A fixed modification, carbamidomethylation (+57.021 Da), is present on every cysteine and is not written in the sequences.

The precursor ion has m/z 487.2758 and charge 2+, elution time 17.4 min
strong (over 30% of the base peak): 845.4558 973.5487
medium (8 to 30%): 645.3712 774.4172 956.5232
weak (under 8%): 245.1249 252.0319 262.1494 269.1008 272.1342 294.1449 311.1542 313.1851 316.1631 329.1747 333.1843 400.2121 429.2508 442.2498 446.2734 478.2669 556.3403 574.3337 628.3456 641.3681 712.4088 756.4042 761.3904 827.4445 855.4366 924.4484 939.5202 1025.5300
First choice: KAEAQLASR (secure, 99%)
Modifications: none
Elemental formula: C40H72N14O14
Theoretical neutral mass: 972.5352 Da
Explained intensity: 86%
Backbone bonds with an ion: 7 of 8
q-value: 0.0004
Protein: Aspartate aminotransferase (got2.S, A0A1L8GFD3)
Location: 79-87
Species: Xenopus laevis
Neutral mass: 972.537 Da
Fragment assignments:
* 262.15 = y2
* 333.18 = y3
* 446.27 = y4
* 574.33 = y5
* 645.37 = y6
* 774.42 = y7
* 845.46 = y8
* 400.21 = b4
* 641.37 = b6
* 712.41 = b7
* 245.12 = y2-NH3
* 316.16 = y3-NH3
* 429.25 = y4-NH3
* 628.35 = y6-NH3
* 756.40 = y7-H2O
* 827.44 = y8-H2O
* 478.27 = prec-H2O++
* 973.55 = prec

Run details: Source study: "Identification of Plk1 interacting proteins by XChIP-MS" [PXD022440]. Sample source (organism): Xenopus laevis. Sample conditions: material: chromatin immunoprecipitate from sperm nuclei replicated in egg extract; extract: formaldehyde cross-linked chromatin immunoprecipitation, in-gel tryptic digest. Proteins were digested with trypsin. The instrument in this experiment was TripleTOF 4600.